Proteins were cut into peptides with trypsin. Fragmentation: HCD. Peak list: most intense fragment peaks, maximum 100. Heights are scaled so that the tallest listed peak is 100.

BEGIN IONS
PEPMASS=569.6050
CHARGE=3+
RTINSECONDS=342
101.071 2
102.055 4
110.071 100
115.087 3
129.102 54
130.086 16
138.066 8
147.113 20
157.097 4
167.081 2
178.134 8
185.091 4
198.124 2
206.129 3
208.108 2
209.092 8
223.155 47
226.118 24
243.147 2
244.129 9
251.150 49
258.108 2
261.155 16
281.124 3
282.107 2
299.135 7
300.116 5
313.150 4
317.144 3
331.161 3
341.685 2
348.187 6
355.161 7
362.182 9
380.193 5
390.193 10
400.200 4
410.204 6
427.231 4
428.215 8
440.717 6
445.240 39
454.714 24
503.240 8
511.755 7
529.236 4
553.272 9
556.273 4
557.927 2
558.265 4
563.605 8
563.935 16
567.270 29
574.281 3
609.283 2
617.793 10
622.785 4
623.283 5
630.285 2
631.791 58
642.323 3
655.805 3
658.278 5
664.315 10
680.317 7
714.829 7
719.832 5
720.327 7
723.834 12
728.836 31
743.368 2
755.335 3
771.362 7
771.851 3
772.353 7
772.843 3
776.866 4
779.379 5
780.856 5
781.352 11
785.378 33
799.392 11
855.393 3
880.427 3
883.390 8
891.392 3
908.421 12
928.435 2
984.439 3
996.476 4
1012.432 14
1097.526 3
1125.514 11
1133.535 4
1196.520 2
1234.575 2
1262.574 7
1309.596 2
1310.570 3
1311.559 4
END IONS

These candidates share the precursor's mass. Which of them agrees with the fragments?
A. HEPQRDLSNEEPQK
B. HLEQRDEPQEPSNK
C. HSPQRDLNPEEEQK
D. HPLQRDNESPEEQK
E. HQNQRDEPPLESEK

Answer: B, HLEQRDEPQEPSNK. Count the b and y ions that match: 3 for A, 25 for B, 3 for C, 4 for D and 4 for E.

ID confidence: 0.99
Identified fragments: 110.07 imm H, 631.79 b(10) 2+, 129.10 y(1)-H2O, 251.15 b(2), 223.16 a(2), 445.24 y(4), 785.38 y(13) 2+, 728.84 y(12) 2+, 567.27 b(9) 2+, 226.12 internal-PQ, 454.71 b(7) 2+, 147.11 y(1), 563.94 parent-NH3 3+, 130.09 y(1)-NH3, 261.16 y(2), 908.42 b(7), 723.83 b(12) 2+, 799.39 y(7), 390.19 b(6) 2+, 664.32 y(11) 2+, 244.13 y(2)-NH3, 362.18 b(3)-H2O, 428.22 y(4)-NH3, 563.61 parent-H2O 3+, 503.24 b(8) 2+, 355.16 internal-EPQ, 1262.57 b(10), 720.33 y(12)-NH3 2+, 299.14 internal-PSN, 680.32 b(11) 2+, 714.83 b(12)-H2O 2+, 348.19 y(3), 719.83 y(12)-H2O 2+, 780.86 b(13) 2+, 779.38 b(6), 380.19 b(3), 623.28 b(10)-NH3 2+, 102.06 imm E, 556.27 y(5)-H2O, 529.24 internal-EQRD, 157.10 internal-PS-CO, 427.23 y(4)-H2O, 622.79 b(10)-H2O 2+, 400.20 y(7) 2+, 776.87 y(13)-NH3 2+, 558.27 b(9)-H2O 2+, 185.09 internal-PS, 1133.54 b(9), 281.12 internal-PSN-H2O, 891.39 b(7)-NH3, 574.28 y(5), 880.43 a(7), 655.81 y(11)-NH3 2+, 771.85 b(13)-H2O 2+, 331.16 y(3)-NH3, 243.15 y(2)-H2O, 198.12 internal-PQ-CO, 928.44 y(8), 1234.58 a(10), 258.11 internal-EQ, 167.08 internal-PS-H2O, 101.07 imm Q